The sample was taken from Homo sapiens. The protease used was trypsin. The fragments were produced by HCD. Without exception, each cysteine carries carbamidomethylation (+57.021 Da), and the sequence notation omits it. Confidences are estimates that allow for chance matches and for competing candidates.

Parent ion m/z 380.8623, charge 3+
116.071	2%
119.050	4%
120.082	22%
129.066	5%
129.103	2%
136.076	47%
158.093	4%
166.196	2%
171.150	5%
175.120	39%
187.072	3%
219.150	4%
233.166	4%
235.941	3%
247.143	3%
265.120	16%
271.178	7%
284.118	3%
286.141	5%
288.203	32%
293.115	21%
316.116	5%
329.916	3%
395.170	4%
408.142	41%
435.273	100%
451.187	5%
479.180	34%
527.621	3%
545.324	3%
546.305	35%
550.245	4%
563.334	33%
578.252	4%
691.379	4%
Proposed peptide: YEDAVQFIR (99%)
Formula: C52H77N13O16
Intensity explained: 89%
Backbone bonds with an ion: 7 of 8
Precursor neutral mass: 1139.565 Da
Order taken from the database: Y1-E2
Assigned peaks: 120.082 = imm(F), 136.076 = imm(Y), 158.093 = y1-NH3, 175.120 = y1, 187.072 = internal DA, 265.120 = a2, 271.178 = y2-NH3, 286.141 = internal DAV, 288.203 = y2, 293.115 = b2, 316.116 = internal EDA, 408.142 = b3, 435.273 = y3, 451.187 = a4, 479.180 = b4, 545.324 = y4-H2O, 546.305 = y4-NH3, 563.334 = y4, 578.252 = b5